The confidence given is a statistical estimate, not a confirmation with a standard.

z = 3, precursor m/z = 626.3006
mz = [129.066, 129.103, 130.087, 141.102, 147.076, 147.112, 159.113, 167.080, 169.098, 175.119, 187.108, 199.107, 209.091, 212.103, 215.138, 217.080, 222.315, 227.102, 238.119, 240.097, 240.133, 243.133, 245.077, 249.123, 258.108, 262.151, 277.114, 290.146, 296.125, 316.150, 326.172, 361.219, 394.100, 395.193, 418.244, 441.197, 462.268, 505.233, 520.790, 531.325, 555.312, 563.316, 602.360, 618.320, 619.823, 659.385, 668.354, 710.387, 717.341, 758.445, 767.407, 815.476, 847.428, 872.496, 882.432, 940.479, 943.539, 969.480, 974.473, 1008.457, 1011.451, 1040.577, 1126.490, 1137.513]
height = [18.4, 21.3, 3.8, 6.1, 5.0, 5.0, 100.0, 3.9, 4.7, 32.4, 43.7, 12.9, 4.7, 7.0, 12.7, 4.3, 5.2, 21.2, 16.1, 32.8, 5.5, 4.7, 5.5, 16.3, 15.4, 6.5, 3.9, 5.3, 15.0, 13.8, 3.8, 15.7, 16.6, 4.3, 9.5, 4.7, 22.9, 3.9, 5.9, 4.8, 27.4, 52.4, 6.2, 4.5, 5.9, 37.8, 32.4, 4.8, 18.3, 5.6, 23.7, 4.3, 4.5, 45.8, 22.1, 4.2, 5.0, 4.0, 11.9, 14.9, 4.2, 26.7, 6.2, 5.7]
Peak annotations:
| m/z | ion |
|---|---|
| 175.119 | y1 +R |
| 262.151 | y2 +S |
| 361.219 | y3 +V |
| 462.268 | y4 +T |
| 563.316 | y5 +T |
| 710.387 | y6 +F |
| 767.407 | y7 +G |
| 882.432 | y8 +D |
| 240.133 | b2-H2O |
| 169.098 | b3-H2O^2 |
| 326.172 | PEV internal |
| 395.193 | PAPE internal |
| 441.197 | PEVD internal |
Ranking:
* EKPAPEVDEDGFTTVSR	very high
Molecular formula: C80H125N21O31 | Mass error: -2.7 ppm | Source protein: Pre-rRNA-processing protein TSR2 (BJF96_g2912, A0A2J8D661) | Location: 189-205 | Taxon: Verticillium dahliae | Stretches of unproven order: E1-E9

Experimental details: Sample origin: Verticillium dahliae JR2. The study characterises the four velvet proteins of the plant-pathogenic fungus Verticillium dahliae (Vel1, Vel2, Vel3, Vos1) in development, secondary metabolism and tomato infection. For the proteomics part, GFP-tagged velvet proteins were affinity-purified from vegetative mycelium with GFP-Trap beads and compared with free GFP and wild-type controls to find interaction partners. Conditions of this sample: strain: JR2; material: mycelium; medium: potato dextrose medium; time: 72 h growth; extract: GFP-Trap affinity pull-down. Enzymatic digestion was performed using trypsin. Instrument: Q Exactive HF. Note that fragments of known charge are reported as if singly charged.